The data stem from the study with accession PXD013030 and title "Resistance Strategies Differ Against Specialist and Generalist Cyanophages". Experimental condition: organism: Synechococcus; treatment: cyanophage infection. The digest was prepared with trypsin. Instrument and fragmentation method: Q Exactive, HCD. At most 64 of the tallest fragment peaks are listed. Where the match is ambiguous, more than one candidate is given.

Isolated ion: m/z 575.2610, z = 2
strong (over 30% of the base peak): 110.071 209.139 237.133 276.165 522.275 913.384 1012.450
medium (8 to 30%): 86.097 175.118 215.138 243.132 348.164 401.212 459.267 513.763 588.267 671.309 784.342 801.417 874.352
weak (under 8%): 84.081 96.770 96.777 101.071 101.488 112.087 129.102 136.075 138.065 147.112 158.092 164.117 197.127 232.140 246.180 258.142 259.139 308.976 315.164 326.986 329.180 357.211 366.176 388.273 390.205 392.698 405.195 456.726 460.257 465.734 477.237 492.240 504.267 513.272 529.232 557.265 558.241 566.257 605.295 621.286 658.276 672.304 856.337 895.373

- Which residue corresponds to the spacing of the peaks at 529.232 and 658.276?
  The peaks are 129.044 apart, matching glutamate (E) with residue mass 129.043.

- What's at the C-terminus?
  Arginine, R.

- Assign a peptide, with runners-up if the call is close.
    HVEYETDTR, 99%

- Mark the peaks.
  276.165 (y2), 209.139 (a2), 913.384 (y7), 110.071 (H immonium), 237.133 (b2), 1012.450 (y8), 874.352 (b7), 175.118 (y1), 784.342 (y6), 348.164 (b3-18), 366.176 (b3), 895.373 (y7-18), 492.240 (y4), 566.257 (precursor-18(2+)), 158.092 (y1-17), 621.286 (y5), 658.276 (b5), 856.337 (b7-18), 529.232 (b4), 259.139 (y2-17), 112.087 (R-17 immonium), 136.075 (Y immonium)

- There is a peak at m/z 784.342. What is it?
  The peak at m/z 784.342 belongs to y6, i.e. the last 6 residues (YETDTR), charge 1+.

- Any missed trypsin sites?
  None.